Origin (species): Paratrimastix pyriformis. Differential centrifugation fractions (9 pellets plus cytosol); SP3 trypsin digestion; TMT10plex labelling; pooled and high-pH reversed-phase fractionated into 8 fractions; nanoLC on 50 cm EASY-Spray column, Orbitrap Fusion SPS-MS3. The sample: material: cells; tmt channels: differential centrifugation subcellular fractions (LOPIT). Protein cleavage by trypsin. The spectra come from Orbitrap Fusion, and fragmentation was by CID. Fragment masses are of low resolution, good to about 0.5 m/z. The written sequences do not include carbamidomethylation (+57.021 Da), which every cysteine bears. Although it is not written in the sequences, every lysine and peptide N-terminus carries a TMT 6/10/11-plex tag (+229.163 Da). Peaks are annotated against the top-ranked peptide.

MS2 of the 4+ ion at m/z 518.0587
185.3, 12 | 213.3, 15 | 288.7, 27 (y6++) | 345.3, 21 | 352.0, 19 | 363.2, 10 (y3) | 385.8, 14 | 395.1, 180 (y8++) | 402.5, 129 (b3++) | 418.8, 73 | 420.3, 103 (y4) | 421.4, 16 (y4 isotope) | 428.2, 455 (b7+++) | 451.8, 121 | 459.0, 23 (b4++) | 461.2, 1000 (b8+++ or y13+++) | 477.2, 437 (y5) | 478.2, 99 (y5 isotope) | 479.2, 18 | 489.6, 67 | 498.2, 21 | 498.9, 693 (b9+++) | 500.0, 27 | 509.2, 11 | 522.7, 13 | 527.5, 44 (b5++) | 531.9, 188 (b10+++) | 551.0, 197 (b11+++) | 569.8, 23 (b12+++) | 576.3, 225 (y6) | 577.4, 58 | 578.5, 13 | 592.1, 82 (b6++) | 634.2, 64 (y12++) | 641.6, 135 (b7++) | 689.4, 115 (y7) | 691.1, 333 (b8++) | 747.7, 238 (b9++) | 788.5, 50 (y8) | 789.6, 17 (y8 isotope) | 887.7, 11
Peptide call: KTDLHEVVLVGGSTR
ID confidence: 99%
Modified residues: only the fixed ones; Chemical formula: C85[13C]8H159N23[15N]2O27; Theoretical neutral mass: 2068.2046 Da; Precursor error: +0.5 ppm; Share of listed intensity explained: 90%; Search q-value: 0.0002; Protein: Luminal-binding protein 4 (PAPYR_3039, A0ABQ8UTB7); Location: 459-473; Neutral mass: 2068.206 Da; Stretches of unproven order: K1-D3, S13-R15